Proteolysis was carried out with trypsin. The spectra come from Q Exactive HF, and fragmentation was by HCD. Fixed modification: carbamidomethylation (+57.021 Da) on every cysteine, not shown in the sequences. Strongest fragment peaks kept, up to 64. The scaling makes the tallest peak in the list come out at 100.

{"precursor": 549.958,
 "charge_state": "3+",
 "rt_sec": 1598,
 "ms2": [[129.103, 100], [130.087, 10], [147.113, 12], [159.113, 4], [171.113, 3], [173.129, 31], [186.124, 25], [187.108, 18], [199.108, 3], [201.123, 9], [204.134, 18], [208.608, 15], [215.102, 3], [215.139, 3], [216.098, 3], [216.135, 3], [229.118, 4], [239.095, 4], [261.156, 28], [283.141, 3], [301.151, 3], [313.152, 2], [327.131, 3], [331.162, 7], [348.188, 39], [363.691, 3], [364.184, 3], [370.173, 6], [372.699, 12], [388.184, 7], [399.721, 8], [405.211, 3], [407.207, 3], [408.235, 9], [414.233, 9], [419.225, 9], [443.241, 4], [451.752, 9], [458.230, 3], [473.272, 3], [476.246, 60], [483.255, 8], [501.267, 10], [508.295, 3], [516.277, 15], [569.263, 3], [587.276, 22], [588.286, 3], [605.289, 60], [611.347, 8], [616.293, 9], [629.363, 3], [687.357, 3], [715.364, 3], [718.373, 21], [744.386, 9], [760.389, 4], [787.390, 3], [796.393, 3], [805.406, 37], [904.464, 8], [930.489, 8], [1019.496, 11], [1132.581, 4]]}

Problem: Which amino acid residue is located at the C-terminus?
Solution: Lysine, written K.

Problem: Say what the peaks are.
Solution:
147.113	y1 +K
204.134	y2 +G
261.156	y3 +G
348.188	y4 +S
419.225	y5 +A
476.246	y6 +G
605.289	y7 +E
718.373	y8 +I
805.406	y9 +S
1019.496	y11 +DV
1132.581	y12 +I
760.389	y16 2+
216.135	b2 +KS
331.162	b3 +D
388.184	b4 +G
516.277	b5 +K
629.363	b6 +I
744.386	b7 +D
372.699	b7 2+
930.489	b9 +VS
129.103	y1-H2O
130.087	y1-NH3
186.124	y2-H2O
187.108	y2-NH3
587.276	y7-H2O
787.390	y9-H2O
199.108	b2-NH3
313.152	b3-H2O
370.173	b4-H2O
611.347	b6-H2O
363.691	b7-H2O 2+
364.184	b7-NH3 2+
173.129	internal SI-CO
201.123	internal SI
215.102	internal DV
216.098	internal GAS
229.118	internal ID
301.151	internal DGK
414.233	internal DGKI

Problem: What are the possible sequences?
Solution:
* KSDGKIDVSIEGASGGK [almost certain, 99%]

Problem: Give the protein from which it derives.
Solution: Dihydrolipoyl dehydrogenase (DLD, A0ABI7X6D9), residues 284 to 300.